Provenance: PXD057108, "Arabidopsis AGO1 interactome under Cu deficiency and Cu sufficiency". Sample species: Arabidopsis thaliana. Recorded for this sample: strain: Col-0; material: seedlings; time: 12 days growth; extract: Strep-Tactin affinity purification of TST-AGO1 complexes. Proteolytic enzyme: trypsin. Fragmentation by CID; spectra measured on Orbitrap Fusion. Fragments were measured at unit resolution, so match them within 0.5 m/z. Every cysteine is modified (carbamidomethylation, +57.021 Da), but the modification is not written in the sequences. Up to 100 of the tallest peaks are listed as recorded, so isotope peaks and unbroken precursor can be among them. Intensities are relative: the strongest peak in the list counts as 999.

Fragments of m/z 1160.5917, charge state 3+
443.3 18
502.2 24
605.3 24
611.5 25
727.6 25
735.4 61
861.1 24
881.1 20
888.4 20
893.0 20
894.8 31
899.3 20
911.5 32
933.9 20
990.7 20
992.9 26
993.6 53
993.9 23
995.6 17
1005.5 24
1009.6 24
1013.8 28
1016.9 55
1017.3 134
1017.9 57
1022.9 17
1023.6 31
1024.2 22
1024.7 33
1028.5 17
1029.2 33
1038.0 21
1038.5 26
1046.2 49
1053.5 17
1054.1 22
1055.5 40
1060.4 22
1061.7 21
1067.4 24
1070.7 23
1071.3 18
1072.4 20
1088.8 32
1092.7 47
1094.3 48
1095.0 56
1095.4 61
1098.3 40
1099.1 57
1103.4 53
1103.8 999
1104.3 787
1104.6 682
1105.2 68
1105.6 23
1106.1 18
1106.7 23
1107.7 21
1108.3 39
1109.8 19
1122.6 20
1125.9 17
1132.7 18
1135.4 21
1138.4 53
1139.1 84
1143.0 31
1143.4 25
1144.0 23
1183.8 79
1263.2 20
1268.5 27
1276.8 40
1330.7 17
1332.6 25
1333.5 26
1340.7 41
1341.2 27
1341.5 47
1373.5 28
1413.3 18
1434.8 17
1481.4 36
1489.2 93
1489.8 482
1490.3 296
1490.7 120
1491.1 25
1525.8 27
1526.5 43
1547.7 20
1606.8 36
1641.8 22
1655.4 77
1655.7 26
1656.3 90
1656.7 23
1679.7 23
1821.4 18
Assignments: 735.4 [y6+], 1104.3 [y21++], 1340.7 [y26++], 1489.2 [y29++ +PTV], 1017.3 [y30+++ +A], 502.2 [b5+], 1373.5 [b14+]
Hits:
- AVPYAPTVEADTGTGTQPAGKLESISAMPAYKEK picked at isotope +1 - very low
- AVPYAPTVEADTGTGTQ[Deamidated]PAGKLESISAMPAYKEK - very low
The extra dalton could be deamidation or an isotope peak.